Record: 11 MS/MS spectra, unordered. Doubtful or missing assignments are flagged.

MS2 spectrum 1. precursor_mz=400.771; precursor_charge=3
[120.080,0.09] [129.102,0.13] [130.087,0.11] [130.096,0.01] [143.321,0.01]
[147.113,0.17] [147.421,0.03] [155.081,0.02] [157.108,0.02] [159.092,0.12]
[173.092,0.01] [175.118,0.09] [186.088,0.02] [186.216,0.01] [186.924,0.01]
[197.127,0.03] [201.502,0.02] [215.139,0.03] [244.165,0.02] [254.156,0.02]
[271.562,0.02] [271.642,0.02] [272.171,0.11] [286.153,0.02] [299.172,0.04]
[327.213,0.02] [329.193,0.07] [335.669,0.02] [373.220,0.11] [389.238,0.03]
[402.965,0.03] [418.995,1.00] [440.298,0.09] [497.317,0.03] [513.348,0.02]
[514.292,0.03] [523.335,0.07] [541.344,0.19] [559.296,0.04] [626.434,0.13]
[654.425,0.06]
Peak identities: -
Candidate: unknown

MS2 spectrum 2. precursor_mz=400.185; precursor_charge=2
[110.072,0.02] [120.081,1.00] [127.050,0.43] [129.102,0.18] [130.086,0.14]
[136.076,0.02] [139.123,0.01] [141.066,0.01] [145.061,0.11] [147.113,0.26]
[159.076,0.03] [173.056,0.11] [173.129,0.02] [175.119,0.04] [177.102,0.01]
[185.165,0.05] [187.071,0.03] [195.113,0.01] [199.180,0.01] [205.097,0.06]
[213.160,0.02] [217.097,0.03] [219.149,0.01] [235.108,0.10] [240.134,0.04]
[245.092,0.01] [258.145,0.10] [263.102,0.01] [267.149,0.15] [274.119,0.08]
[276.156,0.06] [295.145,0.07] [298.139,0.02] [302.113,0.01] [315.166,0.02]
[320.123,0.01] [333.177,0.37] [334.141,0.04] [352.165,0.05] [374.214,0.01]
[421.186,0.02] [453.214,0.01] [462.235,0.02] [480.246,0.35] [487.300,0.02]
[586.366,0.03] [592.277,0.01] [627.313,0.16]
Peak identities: imm(F) = 120.081, y1-H2O = 129.102, y1-NH3 = 130.086, a2 = 145.061, y1 = 147.113, internal-GE-CO = 159.076, b2 = 173.056, internal-FG-CO = 177.102, internal-GE = 187.071, internal-FG = 205.097, internal-DF-CO = 235.108, y2-H2O = 258.145, internal-DF = 263.102, internal-FF-CO = 267.149, y2 = 276.156, internal-FF = 295.145, b3-H2O = 302.113, y3-H2O = 315.166, b3 = 320.123, y3 = 333.177, internal-FGE = 334.141, internal-FFG = 352.165, y4-H2O = 462.235, y4 = 480.246, y5 = 627.313
Candidate: GDFFGEK, 0.85
Modified residues: none; Chemical formula: C37H50N8O12; Cleavages seen: 5 of 6

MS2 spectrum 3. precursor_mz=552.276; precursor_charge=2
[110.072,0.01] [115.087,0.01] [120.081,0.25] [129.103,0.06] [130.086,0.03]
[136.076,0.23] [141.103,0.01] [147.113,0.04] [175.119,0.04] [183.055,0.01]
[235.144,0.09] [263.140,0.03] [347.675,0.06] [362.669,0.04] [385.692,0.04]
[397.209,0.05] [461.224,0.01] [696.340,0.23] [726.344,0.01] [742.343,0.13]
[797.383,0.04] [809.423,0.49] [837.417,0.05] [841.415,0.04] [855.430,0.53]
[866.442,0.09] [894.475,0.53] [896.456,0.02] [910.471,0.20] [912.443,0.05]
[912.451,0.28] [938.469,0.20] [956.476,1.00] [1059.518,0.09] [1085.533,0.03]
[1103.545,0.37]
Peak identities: -
Candidate: none found

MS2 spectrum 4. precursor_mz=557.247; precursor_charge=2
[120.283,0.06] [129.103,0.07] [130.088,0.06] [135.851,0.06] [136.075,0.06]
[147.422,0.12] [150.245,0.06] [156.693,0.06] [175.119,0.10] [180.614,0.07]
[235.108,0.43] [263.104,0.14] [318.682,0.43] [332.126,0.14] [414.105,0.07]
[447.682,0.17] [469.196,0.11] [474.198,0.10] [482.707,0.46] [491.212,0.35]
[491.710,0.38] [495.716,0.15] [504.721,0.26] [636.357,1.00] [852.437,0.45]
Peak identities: -
Candidate: no confident match

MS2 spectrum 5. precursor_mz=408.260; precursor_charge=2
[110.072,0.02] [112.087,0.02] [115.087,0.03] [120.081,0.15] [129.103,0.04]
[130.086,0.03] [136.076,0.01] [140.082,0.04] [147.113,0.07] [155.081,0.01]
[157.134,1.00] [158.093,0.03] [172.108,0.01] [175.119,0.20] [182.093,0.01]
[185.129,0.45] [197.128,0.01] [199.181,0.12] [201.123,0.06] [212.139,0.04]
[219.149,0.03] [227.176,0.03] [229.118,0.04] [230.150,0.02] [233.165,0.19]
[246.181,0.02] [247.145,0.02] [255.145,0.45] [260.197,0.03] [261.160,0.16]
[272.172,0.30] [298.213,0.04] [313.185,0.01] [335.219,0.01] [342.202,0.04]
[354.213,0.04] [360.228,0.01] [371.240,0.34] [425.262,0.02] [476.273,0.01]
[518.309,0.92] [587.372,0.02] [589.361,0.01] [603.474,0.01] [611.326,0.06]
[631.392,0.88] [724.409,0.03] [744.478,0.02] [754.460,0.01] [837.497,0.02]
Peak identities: imm(R-NH3) = 112.087, imm(F) = 120.081, a2 = 157.134, y1-NH3 = 158.093, y1 = 175.119, b2 = 185.129, internal-VP = 197.128, internal-LL-CO = 199.181, internal-FV-CO = 219.149, internal-LL = 227.176, internal-LF-CO = 233.165, internal-FV = 247.145, y2-NH3 = 255.145, internal-LF = 261.160, y2 = 272.172, b3 = 298.213, y3-NH3 = 354.213, internal-LFV = 360.228, y3 = 371.240, y4 = 518.309, y5 = 631.392, y6 = 744.478
Candidate: ALLFVPR, 0.95
Modified residues: none; Chemical formula: C40H66N10O8; Cleavages seen: 6 of 6

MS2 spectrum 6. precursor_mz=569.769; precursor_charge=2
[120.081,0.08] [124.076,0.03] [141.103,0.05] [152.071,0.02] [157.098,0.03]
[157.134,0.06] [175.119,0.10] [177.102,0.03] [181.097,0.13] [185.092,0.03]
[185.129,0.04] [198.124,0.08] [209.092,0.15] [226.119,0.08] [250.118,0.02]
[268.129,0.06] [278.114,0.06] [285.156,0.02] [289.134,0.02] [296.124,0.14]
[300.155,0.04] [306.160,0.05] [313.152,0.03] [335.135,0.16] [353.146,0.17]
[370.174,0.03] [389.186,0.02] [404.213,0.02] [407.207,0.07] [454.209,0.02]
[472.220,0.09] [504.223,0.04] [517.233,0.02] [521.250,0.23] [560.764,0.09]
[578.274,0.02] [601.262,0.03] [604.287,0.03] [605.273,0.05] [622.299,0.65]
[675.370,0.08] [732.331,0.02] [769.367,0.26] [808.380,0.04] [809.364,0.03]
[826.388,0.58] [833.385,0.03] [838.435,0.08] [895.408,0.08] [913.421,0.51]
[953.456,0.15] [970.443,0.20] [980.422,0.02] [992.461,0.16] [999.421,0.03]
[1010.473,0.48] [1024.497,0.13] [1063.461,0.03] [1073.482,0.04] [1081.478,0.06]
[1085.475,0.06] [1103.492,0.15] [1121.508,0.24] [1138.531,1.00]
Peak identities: -
Candidate: no reliable match

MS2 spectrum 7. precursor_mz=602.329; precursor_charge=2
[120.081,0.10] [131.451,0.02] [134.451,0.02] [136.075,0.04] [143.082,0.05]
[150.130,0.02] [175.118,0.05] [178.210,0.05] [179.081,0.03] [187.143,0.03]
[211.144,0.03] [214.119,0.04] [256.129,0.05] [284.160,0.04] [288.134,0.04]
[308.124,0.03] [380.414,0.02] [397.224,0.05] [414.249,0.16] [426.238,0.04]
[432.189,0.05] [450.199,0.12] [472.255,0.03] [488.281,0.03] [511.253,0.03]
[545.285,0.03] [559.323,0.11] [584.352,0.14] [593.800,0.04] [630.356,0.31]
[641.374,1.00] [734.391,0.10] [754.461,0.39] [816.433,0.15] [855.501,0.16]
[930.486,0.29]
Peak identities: -
Candidate: not identified

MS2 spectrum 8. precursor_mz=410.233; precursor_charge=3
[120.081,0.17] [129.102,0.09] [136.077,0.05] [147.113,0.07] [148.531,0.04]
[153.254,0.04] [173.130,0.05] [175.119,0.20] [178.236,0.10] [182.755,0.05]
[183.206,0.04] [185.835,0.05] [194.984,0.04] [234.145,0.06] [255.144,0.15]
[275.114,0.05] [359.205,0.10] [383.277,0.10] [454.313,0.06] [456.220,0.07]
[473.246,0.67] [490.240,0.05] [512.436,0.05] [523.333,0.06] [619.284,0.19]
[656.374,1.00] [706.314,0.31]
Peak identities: -
Candidate: no peptide assigned

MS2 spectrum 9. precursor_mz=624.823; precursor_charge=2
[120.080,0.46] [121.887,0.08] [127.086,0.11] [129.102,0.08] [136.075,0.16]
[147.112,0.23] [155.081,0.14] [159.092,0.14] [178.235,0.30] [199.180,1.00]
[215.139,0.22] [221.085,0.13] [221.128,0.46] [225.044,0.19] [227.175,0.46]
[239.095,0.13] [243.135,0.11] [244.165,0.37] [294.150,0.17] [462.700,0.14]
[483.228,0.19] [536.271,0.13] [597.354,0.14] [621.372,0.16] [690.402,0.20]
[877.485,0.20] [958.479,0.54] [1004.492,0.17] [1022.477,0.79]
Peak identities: -
Candidate: not identified

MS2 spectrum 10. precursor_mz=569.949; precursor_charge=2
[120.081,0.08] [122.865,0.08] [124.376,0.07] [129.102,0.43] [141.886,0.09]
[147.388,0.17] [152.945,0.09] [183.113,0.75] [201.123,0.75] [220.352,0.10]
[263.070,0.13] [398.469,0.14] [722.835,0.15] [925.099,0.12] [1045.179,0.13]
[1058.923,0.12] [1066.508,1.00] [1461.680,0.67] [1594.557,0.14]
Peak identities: -
Candidate: no peptide assigned

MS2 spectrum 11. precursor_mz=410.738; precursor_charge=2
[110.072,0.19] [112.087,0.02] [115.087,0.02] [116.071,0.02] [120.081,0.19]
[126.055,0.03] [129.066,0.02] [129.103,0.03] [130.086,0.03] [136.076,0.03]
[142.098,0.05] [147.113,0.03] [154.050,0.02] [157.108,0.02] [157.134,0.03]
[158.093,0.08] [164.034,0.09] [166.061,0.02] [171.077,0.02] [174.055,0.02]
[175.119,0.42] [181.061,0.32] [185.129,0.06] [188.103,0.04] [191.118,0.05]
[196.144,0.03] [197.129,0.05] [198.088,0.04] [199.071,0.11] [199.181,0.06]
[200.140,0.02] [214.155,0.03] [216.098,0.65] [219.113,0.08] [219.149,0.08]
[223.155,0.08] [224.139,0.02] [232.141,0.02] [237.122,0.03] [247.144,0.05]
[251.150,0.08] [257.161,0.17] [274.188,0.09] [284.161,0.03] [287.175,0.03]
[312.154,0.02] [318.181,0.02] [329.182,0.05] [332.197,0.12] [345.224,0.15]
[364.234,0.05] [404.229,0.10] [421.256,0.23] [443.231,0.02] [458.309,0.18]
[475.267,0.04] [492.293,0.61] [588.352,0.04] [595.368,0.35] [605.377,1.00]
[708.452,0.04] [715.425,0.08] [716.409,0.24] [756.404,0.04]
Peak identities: imm(R-NH3) = 112.087, imm(F) = 120.081, y1-H2O = 157.108, internal-LA-CO = 157.134, y1-NH3 = 158.093, y1 = 175.119, internal-LA = 185.129, a2 = 188.103, internal-AF-CO = 191.118, b2-H2O = 198.088, b2-NH3 = 199.071, b2 = 216.098, internal-AF = 219.113, internal-FV-CO = 219.149, internal-FV = 247.144, y2-NH3 = 257.161, y2 = 274.188, b3-NH3 = 312.154, internal-AFV = 318.181, b3 = 329.182, internal-LAF = 332.197, y3-NH3 = 404.229, y3 = 421.256, y4-NH3 = 475.267, y4 = 492.293, y5-NH3 = 588.352, y5 = 605.377, y6-NH3 = 716.409
Candidate: SQLAFVR, 0.85
Modified residues: none; Chemical formula: C37H61N11O10; Cleavages seen: 5 of 6

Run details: Species in the dataset: Spodoptera frugiperda and Trichoplusia ni. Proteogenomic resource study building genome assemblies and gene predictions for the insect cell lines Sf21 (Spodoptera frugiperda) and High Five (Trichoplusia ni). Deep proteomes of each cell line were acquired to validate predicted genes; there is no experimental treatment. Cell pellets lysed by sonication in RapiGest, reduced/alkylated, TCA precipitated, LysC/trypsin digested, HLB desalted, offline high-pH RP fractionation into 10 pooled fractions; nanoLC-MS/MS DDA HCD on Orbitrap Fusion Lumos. Protein digestion was performed with trypsin. Fragment peaks have been charge-reduced to 1+ wherever their charge could be determined.